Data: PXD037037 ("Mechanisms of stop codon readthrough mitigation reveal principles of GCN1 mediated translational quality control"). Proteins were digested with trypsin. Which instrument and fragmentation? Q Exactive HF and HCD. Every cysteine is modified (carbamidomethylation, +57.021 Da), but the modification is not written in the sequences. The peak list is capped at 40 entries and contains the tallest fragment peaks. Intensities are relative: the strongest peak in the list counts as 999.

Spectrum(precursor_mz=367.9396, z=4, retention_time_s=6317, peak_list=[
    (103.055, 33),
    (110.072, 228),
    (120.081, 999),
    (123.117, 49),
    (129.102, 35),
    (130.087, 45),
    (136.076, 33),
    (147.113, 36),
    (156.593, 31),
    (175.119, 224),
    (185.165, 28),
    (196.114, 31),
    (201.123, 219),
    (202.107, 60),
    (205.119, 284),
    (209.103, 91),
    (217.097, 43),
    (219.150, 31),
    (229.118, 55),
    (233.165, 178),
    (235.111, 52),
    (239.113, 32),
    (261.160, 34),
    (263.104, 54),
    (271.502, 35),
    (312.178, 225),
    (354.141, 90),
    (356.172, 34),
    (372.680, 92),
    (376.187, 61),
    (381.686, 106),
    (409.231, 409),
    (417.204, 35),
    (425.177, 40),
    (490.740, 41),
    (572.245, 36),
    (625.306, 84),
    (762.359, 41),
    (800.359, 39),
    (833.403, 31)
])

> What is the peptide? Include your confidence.
LFDLFAHTDPHR (99%)

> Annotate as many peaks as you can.
110.072 imm H; 120.081 imm F; 156.593 y2++; 175.119 y1; 201.123 DL-CO internal; 205.119 y3++; 209.103 AH internal; 229.118 DL internal; 233.165 a2; 239.113 HT internal; 261.160 b2; 263.104 FD internal; 312.178 y2; 354.141 HTD internal; 356.172 FAH internal; 372.680 y6-H2O++; 376.187 b3; 381.686 y6++; 409.231 y3; 417.204 y7++; 425.177 AHTD internal; 490.740 y8++; 625.306 y5; 762.359 y6; 833.403 y7

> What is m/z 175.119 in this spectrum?
m/z 175.119 is labelled y1, which refers to the last residue (R), charge 1+.

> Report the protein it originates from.
sphinganine-1-phosphate aldolase (spl-3, Q966E7, Caenorhabditis elegans), residues 158 to 169.